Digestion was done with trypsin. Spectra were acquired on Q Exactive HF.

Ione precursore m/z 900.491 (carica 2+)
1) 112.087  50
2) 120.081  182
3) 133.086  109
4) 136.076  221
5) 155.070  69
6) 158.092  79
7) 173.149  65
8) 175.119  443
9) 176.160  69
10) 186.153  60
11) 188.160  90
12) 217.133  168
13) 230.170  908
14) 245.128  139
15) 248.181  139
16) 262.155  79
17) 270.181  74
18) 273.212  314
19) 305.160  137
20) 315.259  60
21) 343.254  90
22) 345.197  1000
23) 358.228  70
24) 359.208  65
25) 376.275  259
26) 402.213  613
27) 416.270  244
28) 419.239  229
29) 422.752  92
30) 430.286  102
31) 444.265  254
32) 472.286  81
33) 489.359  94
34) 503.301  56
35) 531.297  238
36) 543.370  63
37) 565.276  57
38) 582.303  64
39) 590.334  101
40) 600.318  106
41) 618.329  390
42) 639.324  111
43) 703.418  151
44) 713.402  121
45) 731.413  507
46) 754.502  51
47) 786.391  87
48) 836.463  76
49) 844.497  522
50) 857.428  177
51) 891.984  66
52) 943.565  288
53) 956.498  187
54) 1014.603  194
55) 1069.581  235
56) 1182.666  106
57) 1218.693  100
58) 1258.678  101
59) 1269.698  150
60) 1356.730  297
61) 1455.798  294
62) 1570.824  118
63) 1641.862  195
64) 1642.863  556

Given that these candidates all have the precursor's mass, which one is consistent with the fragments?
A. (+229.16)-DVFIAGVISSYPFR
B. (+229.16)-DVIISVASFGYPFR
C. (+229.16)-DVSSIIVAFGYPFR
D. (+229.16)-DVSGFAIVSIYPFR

Selected: C, (+229.16)-DVSSIIVAFGYPFR. Tally of matched b and y ions: 8 for A, 11 for B, 21 for C and 10 for D.

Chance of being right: 99%
Peaks accounted for: immonium R-NH3 at 112.09, immonium F at 120.08, immonium Y at 136.08, y1-NH3 at 158.09, y1 at 175.12, int(PF-CO) at 217.13, whole tag at 230.17, int(PF) at 245.13, y2-NH3 at 305.16, b1 at 345.20, y3-NH3 at 402.21, a2 at 416.27, y3 at 419.24, b2 at 444.27, a3 at 503.30, b3 at 531.30, y4-NH3 at 565.28, y4 at 582.30, a4 at 590.33, b4-H2O at 600.32, b4 at 618.33, y5 at 639.32, a5 at 703.42, b5-H2O at 713.40, b5 at 731.41, y6 at 786.39, b6 at 844.50, y7 at 857.43, precursor-NH3^2 at 891.98, b7 at 943.57, y8 at 956.50, b8 at 1014.60, y9 at 1069.58, y10 at 1182.67, b10 at 1218.69, y11 at 1269.70, y12 at 1356.73, y13 at 1455.80